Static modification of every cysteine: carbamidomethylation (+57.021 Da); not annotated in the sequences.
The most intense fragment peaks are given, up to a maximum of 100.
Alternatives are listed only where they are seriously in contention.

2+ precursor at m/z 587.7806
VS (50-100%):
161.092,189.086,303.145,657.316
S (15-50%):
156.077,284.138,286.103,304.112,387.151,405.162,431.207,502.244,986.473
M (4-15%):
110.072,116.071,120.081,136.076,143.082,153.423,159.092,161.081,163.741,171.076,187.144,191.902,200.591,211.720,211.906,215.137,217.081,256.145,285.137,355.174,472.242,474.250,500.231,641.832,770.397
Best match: TSDTIAPWFH, probability 0.99
PTMs: none | Elemental formula: C55H75N13O16 | Calculated monoisotopic mass: 1173.5455 Da | Share of listed intensity explained: 88% | Bonds covered: 6 of 9 | Species: Homo sapiens | Neutral mass: 1173.547 Da | Order not fixed by the main ion series: T1-S2, A6-W8
Peak annotations: 303.15 is y2, 657.32 is y5, 161.09 is a2, 189.09 is b2, 156.08 is y1, 286.10 is b3-18, 387.15 is b4-18, 986.47 is y8, 431.21 is int(PWF), 405.16 is b4, 284.14 is int(PW), 502.24 is int(APWF), 304.11 is b3, 110.07 is imm(H), 285.14 is y2-18, 187.14 is int(TI-28), 770.40 is y6, 217.08 is int(DT), 355.17 is int(APW), 256.15 is int(PW-28), 500.23 is b5-18, 120.08 is imm(F), 215.14 is int(TI), 171.08 is b2-18, 159.09 is imm(W)

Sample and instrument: The sample derives from Homo sapiens. Fragmentation used: HCD.